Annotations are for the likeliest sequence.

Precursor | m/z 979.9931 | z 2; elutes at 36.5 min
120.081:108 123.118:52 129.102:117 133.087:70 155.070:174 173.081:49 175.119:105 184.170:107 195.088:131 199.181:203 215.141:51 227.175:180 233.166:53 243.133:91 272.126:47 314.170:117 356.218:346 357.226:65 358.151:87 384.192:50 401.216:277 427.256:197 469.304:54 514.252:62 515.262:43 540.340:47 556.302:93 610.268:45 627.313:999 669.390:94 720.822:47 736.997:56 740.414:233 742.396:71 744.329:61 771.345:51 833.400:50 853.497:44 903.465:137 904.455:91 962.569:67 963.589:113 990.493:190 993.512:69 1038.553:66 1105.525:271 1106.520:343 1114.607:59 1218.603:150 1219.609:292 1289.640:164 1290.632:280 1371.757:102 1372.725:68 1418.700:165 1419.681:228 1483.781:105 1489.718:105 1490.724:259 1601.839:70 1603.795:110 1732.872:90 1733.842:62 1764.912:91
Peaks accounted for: 175.119 (y1) | 199.181 (a2) | 215.141 (internal IE-28) | 227.175 (b2) | 243.133 (internal IE) | 272.126 (internal AEA) | 314.170 (internal ELA) | 356.218 (b3) | 384.192 (y3-17) | 401.216 (y3) | 427.256 (internal IELA) | 469.304 (b4) | 540.340 (b5) | 627.313 (y5) | 669.390 (b6) | 740.414 (b7) | 853.497 (b8) | 903.465 (y7) | 990.493 (y8) | 1105.525 (y9) | 1106.520 (y9 isotope) | 1289.640 (y11) | 1290.632 (y11 isotope) | 1418.700 (y12) | 1489.718 (y13) | 1490.724 (y13 isotope)
Ranked matches:
1. IIELAEALDSYIPEPER isolated at M+1	fair

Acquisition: Digestion protease: trypsin. Instrument = LTQ Orbitrap Elite; fragmentation = HCD.